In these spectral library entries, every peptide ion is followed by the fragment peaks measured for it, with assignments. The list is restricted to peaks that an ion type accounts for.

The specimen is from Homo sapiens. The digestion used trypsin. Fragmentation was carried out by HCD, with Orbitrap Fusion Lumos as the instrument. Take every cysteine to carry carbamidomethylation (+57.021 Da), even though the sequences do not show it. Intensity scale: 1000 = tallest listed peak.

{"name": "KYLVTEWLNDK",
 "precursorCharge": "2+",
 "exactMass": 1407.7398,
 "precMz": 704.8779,
 "m_z": [129.10, 130.09, 136.08, 147.11, 159.09, 244.13, 249.16, 262.14, 264.17, 274.16, 275.14, 277.16, 292.17, 359.16, 376.18, 376.23, 377.26, 387.24, 388.23, 405.25, 417.18, 443.25, 472.24, 476.33, 489.27, 504.32, 516.25, 529.24, 530.26, 605.37, 658.32, 675.35, 695.88, 696.37, 734.41, 804.39, 887.43, 888.42, 905.44, 920.49, 987.49, 1004.51, 1099.58, 1100.58, 1117.59, 1147.62, 1262.65, 1263.64, 1280.66],
 "intensity": [1000, 57, 171, 131, 52, 27, 256, 147, 50, 94, 109, 268, 190, 94, 287, 48, 58, 120, 56, 164, 91, 30, 29, 98, 211, 170, 28, 47, 51, 34, 27, 299, 49, 138, 82, 159, 28, 31, 682, 77, 31, 541, 27, 37, 792, 32, 71, 72, 498],
 "ion": ["y1-H2O", "y1-NH3", "immonium Y", "y1", "immonium W", "y2-H2O", "int YL-CO", "y2", "a2", "b2-H2O", "b2-NH3", "int YL", "b2", "y3-NH3", "y3", "int YLV", "a3", "b3-H2O", "b3-NH3", "b3", "int TEW", "int LVTE", "y4-NH3", "a4", "y4", "b4", "int VTEW", "int WLND", "int TEWL", "b5", "y5-NH3", "y5", "parent-H2O++", "parent-NH3++", "b6", "y6", "y7-H2O", "y7-NH3", "y7", "b7", "y8-NH3", "y8", "y9-H2O", "y9-NH3", "y9", "b9", "b10", "y10-NH3", "y10"]}
Estimated probability: 99%

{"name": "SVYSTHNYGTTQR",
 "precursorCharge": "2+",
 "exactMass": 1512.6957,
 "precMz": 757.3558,
 "m_z": [136.08, 159.11, 175.12, 187.11, 223.11, 239.11, 251.10, 326.15, 350.17, 404.23, 419.20, 437.20, 488.74, 505.27, 520.24, 530.26, 530.75, 539.26, 562.30, 582.78, 647.32, 655.30, 655.80, 657.30, 664.31, 675.31, 725.36, 748.35, 748.85, 789.36, 822.38, 839.40, 952.42, 976.46, 1077.51, 1147.53, 1164.54, 1327.61],
 "intensity": [761, 765, 276, 439, 73, 80, 108, 51, 314, 124, 107, 58, 511, 104, 84, 59, 97, 191, 561, 332, 175, 77, 135, 92, 954, 168, 661, 152, 269, 160, 101, 1000, 80, 824, 386, 72, 566, 380],
 "ion": ["immonium Y", "a2", "y1", "b2", "int YS-CO", "int TH", "int YS", "int STH", "b3", "y3", "b4-H2O", "b4", "y8++", "y4", "b5-H2O", "y9-H2O++", "y9-NH3++", "y9++", "y5", "y10++", "a6", "y11-H2O++", "y11-NH3++", "b6-H2O", "y11++", "b6", "y6", "parent-H2O++", "parent-NH3++", "b7", "y7-NH3", "y7", "b8", "y8", "y9", "y10-NH3", "y10", "y11"]}
Estimated probability: 99%

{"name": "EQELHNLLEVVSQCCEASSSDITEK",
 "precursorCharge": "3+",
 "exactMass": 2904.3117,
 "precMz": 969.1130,
 "m_z": [129.10, 130.09, 133.04, 147.11, 216.10, 240.10, 243.13, 258.11, 258.15, 276.16, 290.08, 321.07, 361.12, 376.13, 377.20, 387.15, 432.72, 450.11, 489.26, 490.29, 544.77, 553.78, 594.80, 603.31, 605.32, 637.30, 692.35, 693.78, 733.33, 748.81, 751.34, 779.38, 846.42, 864.43, 866.42, 937.45, 959.50, 977.51, 1048.49, 1066.50, 1088.54, 1089.54, 1106.55, 1177.62, 1187.61, 1205.62, 1226.53, 1286.68, 1287.68, 1304.69, 1373.71, 1374.71, 1386.56, 1497.59, 1584.64, 1601.65],
 "intensity": [59, 70, 184, 145, 212, 84, 77, 73, 91, 115, 71, 116, 116, 98, 515, 72, 112, 141, 83, 255, 139, 522, 59, 182, 135, 133, 274, 152, 153, 97, 83, 424, 289, 396, 820, 671, 167, 347, 79, 388, 213, 223, 1000, 89, 190, 786, 580, 88, 105, 487, 94, 100, 573, 66, 84, 392],
 "ion": ["y1-H2O", "y1-NH3", "immonium C(cam)", "y1", "int SQ", "b2-H2O", "int EL", "b2", "y2-H2O", "y2", "int CE", "int CC", "int CEA", "int SQC", "y3", "b3", "b7++", "int CCE", "b8++", "y4", "b9-H2O++", "b9++", "b10-NH3++", "b10++", "y5", "b5", "y6", "y12++", "b6-H2O", "y13-H2O++", "b6", "y7", "b7-H2O", "b7", "y8", "y9", "b8-H2O", "b8", "y10-H2O", "y10", "b9-H2O", "b9-H2O iso1", "b9", "a10", "b10-H2O", "b10", "y11", "b11-H2O", "b11-H2O iso1", "b11", "b12-H2O", "b12-H2O iso1", "y12", "y13-NH3", "y14-NH3", "y14"]}
Estimated probability: 99%